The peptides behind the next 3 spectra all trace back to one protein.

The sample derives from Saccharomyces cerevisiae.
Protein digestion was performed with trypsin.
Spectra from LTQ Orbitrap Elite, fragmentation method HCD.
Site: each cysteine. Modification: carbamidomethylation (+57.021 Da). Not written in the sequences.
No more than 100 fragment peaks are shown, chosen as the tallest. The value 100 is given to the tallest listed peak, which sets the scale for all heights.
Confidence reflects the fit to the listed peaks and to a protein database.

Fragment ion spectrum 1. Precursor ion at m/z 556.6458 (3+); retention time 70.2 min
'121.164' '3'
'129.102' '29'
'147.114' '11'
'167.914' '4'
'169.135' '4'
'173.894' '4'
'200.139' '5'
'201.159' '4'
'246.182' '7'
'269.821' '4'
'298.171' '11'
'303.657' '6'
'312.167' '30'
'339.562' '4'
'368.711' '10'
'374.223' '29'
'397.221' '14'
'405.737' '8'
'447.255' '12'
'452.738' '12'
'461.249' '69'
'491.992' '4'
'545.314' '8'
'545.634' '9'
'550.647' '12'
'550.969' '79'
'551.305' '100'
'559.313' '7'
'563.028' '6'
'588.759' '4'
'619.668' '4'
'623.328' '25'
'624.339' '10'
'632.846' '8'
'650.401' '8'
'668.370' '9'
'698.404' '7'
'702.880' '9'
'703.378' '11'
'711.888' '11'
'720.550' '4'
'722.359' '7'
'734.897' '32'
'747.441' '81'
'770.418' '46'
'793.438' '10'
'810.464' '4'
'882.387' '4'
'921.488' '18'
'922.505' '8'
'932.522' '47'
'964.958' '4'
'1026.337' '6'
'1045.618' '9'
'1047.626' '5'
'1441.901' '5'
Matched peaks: {"parent-NH3+++ iso1": 551.31, "y7": 747.44, "parent-NH3+++": 550.97, "b9++": 461.25, "y9": 932.52, "y15++": 770.42, "y14++": 734.90, "b6++": 312.17, "y7++": 374.22, "y1-H2O": 129.10, "b6": 623.33, "b9": 921.49, "b8++": 397.22, "parent-H2O+++": 550.65, "b9-NH3++": 452.74, "b14-NH3++": 703.38, "y1": 147.11, "b14++": 711.89, "b8": 793.44, "b7++": 368.71, "b12-NH3++": 624.34, "b14-H2O++": 702.88, "y10": 1045.62, "b13++": 668.37, "b12++": 632.85, "y2": 246.18, "b11++": 559.31, "b6-NH3++": 303.66, "b2": 200.14}
Suggested sequence: KAGQTHLGQPVFASVK 99%

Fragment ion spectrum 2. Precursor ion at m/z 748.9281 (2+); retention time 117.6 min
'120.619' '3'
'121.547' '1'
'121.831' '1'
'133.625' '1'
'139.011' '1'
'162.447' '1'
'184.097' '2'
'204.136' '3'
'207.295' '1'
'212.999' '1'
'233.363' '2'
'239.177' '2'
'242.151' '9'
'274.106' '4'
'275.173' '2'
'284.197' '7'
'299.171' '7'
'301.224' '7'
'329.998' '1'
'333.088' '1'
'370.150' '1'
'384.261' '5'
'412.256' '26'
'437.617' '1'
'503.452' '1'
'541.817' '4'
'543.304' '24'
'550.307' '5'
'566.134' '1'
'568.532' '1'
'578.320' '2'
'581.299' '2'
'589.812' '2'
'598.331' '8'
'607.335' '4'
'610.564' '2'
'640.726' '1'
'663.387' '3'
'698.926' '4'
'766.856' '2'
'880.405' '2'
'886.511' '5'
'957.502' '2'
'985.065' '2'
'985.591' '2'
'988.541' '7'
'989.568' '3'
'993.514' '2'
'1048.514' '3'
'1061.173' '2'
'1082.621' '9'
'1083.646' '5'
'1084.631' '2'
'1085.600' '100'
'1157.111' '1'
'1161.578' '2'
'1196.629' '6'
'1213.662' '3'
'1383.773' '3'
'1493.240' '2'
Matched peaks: {"y9": 1085.60, "b4": 412.26, "y9++": 543.30, "int. IQ": 242.15, "y8": 988.54, "int. GIQ": 299.17, "b3": 284.20, "y10-NH3": 1196.63, "a4": 384.26, "y5": 550.31, "y10++": 607.34, "y10": 1213.66, "y12": 1383.77, "y2": 204.14, "y6": 663.39, "y3": 275.17}
Suggested sequence: IGIQPPK(succ)IFQAGK 99%

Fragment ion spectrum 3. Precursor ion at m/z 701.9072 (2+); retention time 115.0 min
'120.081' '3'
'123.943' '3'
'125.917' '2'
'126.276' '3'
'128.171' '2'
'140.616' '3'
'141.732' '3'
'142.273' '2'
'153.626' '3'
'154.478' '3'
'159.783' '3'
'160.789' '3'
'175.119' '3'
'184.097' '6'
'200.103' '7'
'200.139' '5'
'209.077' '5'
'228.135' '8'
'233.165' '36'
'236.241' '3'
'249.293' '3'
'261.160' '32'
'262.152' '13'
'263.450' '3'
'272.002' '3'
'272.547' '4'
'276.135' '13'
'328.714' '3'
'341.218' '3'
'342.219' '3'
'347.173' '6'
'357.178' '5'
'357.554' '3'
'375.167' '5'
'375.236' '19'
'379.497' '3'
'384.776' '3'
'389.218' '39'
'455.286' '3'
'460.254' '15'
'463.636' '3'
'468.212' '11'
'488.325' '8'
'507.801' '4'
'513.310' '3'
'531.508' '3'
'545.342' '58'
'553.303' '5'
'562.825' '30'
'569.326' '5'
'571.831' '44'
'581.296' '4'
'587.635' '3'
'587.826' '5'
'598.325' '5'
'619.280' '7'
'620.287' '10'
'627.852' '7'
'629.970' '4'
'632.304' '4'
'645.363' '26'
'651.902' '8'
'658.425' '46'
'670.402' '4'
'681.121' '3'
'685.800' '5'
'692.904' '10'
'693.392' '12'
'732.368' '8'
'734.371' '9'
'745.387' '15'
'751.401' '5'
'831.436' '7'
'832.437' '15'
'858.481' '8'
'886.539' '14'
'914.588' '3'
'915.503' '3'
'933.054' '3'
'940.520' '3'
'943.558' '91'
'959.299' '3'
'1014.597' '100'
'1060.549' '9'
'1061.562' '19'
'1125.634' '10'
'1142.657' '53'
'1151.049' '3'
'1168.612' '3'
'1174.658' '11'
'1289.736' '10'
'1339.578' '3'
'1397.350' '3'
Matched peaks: {"y9": 1014.60, "y8": 943.56, "y5": 545.34, "y10": 1142.66, "y6": 658.43, "y10++": 571.83, "b3": 389.22, "a2": 233.17, "b2": 261.16, "b10-NH3++": 562.83, "y11++": 645.36, "y3": 375.24, "b4": 460.25, "b6": 745.39, "y7": 886.54, "y2": 262.15, "int. FQ": 276.14, "parent-NH3++": 693.39, "y11": 1289.74, "parent-H2O++": 692.90, "y10-NH3": 1125.63, "y4": 488.33, "b7": 858.48, "int. QA": 200.10, "int. FQA": 347.17, "int. AGK(succ)": 357.18, "y9++": 507.80, "imm F": 120.08, "b8": 915.50, "y1": 175.12}
Suggested sequence: IFQAGK(succ)IGIISR 99%

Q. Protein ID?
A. Succinate--CoA ligase [ADP-forming] subunit alpha, mitochondrial (LSC1, P53598).

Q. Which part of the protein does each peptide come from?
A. KAGQTHLGQPVFASVK (71-86), IGIQPPKIFQAGK (165-177), IFQAGKIGIISR (172-183).

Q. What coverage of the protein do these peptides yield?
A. The protein has 329 residues and they cover 35 of them (11%).